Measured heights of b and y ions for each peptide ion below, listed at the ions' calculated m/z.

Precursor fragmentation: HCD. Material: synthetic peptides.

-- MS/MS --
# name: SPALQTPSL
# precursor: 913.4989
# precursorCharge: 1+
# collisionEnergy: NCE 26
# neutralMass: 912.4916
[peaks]
    185.09 : 30 b2
    256.13 : 100 b3
    316.19 : 220 y3
    369.21 : 160 b4
    417.23 : 210 y4
    497.27 : 350 b5
    545.29 : 90 y5
    598.32 : 999 b6
    658.38 : 30 y6
    695.37 : 20 b7
    729.41 : 10 y7
    782.40 : 40 b8
    826.47 : 20 y8

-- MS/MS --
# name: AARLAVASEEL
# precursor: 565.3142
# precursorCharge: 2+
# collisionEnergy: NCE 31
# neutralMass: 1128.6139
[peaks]
    132.10 : 270 y1
    261.14 : 150 y2
    299.18 : 50 b3
    327.21 : 60 b7 2+
    370.72 : 50 b8 2+
    390.19 : 40 y3
    435.25 : 50 b9 2+
    477.22 : 30 y4
    483.30 : 140 b5
    499.77 : 30 b10 2+
    548.26 : 50 y5
    582.37 : 460 b6
    653.41 : 609 b7
    740.44 : 400 b8
    869.48 : 999 b9
    998.53 : 460 b10

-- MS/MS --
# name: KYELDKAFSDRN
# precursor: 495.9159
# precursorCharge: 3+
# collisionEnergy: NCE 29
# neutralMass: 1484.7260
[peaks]
    133.06 : 70 y1
    289.16 : 110 y2
    292.17 : 50 b2
    319.65 : 60 y5 2+
    404.19 : 150 y3
    419.21 : 150 y7 2+
    421.21 : 50 b3
    424.73 : 160 b7 2+
    476.73 : 80 y8 2+
    491.22 : 699 y4
    498.26 : 60 b8 2+
    533.27 : 180 y9 2+
    534.29 : 100 b4
    597.79 : 460 y10 2+
    638.29 : 979 y5
    649.32 : 300 b5
    679.32 : 999 y11 2+
    709.33 : 519 y6
    777.41 : 150 b6
    837.42 : 90 y7
    952.45 : 70 y8
    1065.53 : 70 y9

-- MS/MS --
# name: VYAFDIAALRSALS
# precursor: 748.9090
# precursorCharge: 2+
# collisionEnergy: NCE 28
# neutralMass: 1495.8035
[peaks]
    106.05 : 10 y1
    219.13 : 210 y2
    263.14 : 899 b2
    290.17 : 10 y3
    334.18 : 689 b3
    377.20 : 30 y4
    481.24 : 60 b4
    508.79 : 10 y10 2+
    533.30 : 290 y5
    560.81 : 60 b10 2+
    596.27 : 200 b5
    604.33 : 90 b11 2+
    639.85 : 50 b12 2+
    646.39 : 290 y6
    696.39 : 20 b13 2+
    709.36 : 100 b6
    717.43 : 490 y7
    780.39 : 50 b7
    788.46 : 999 y8
    851.43 : 50 b8
    901.55 : 360 y9
    964.51 : 20 b9
    1016.57 : 609 y10
    1120.61 : 80 b10
    1163.64 : 420 y11
    1207.65 : 20 b11
    1234.68 : 559 y12
    1278.68 : 180 b12
    1397.74 : 40 y13

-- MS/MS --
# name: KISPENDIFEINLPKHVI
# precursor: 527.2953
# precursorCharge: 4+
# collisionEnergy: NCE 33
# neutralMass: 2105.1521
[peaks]
    132.10 : 120 y1
    231.17 : 130 y2
    242.19 : 150 b2
    278.16 : 30 b5 2+
    329.22 : 310 b3
    368.23 : 180 y3
    392.70 : 70 b7 2+
    403.90 : 50 y10 3+
    410.76 : 70 y7 2+
    426.27 : 90 b4
    467.30 : 280 y8 2+
    496.32 : 30 y4
    531.82 : 250 y9 2+
    555.31 : 290 b5
    593.38 : 529 y5
    605.35 : 719 y10 2+
    661.90 : 50 y11 2+
    669.36 : 80 b6
    706.46 : 130 y6
    719.41 : 30 y12 2+
    776.43 : 30 y13 2+
    784.38 : 999 b7
    820.50 : 260 y7
    897.47 : 70 b8
    933.59 : 150 y8
    1062.63 : 60 y9
    1209.70 : 30 y10

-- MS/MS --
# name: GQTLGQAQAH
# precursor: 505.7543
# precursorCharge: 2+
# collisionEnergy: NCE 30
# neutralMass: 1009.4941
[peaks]
    156.08 : 190 y1
    186.09 : 539 b2
    227.11 : 150 y2
    287.14 : 310 b3
    355.17 : 80 y3
    362.69 : 30 y7 2+
    400.22 : 40 b4
    413.21 : 30 y8 2+
    426.21 : 260 y4
    457.24 : 20 b5
    554.27 : 90 y5
    611.29 : 999 y6
    724.37 : 400 y7
    825.42 : 529 y8

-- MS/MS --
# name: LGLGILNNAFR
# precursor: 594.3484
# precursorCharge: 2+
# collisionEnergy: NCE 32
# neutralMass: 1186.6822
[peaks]
    171.11 : 160 b2
    175.12 : 80 y1
    284.20 : 110 b3
    322.19 : 60 y2
    341.22 : 280 b4
    367.70 : 30 y6 2+
    393.22 : 60 y3
    424.24 : 20 y7 2+
    454.30 : 80 b5
    507.27 : 120 y4
    509.30 : 30 y9 2+
    621.31 : 509 y5
    734.39 : 999 y6
    847.48 : 190 y7
    904.50 : 729 y8
    1017.58 : 60 y9
    1074.61 : 160 y10

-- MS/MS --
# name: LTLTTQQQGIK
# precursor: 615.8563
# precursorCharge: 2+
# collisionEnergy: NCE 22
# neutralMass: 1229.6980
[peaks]
    147.11 : 500 y1
    215.14 : 666 b2
    317.22 : 333 y3
    429.27 : 333 b4
    445.28 : 166 y4
    508.79 : 999 y9 2+
    559.31 : 333 y10 2+
    573.34 : 166 y5
    701.39 : 333 y6
    802.44 : 666 y7
    903.49 : 999 y8
    1016.57 : 666 y9